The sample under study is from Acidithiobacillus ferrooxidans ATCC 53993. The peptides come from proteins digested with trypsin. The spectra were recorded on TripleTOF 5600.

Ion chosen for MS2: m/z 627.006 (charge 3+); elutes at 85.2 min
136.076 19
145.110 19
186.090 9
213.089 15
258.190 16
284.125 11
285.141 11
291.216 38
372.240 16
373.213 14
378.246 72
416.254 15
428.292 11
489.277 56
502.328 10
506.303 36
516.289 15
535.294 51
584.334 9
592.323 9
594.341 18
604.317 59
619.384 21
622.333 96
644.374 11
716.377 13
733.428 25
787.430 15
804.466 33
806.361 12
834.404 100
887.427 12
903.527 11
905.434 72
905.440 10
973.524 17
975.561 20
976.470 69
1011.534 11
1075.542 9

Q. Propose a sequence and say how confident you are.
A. (itraq4)-LNYSPDAAVANIQSK(itraq4) (confident, 99%)

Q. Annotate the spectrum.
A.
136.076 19 Y immonium
145.110 19 unassigned
186.090 9 unassigned
213.089 15 unassigned
258.190 16 b1
284.125 11 unassigned
285.141 11 unassigned
291.216 38 y1
372.240 16 b2
373.213 14 unassigned
378.246 72 y2
416.254 15 unassigned
428.292 11 unassigned
489.277 56 y3-NH3
502.328 10 unassigned
506.303 36 y3
516.289 15 unassigned
535.294 51 b3
584.334 9 unassigned
592.323 9 unassigned
594.341 18 unassigned
604.317 59 b4-H2O
619.384 21 y4
622.333 96 b4
644.374 11 unassigned
716.377 13 unassigned
733.428 25 y5
787.430 15 y6-NH3
804.466 33 y6
806.361 12 unassigned
834.404 100 b6
887.427 12 b7-H2O
903.527 11 y7
905.434 72 unassigned
905.440 10 b7
973.524 17 unassigned
975.561 20 unassigned
976.470 69 b8
1011.534 11 unassigned
1075.542 9 b9

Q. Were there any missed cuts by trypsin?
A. No missed cleavages.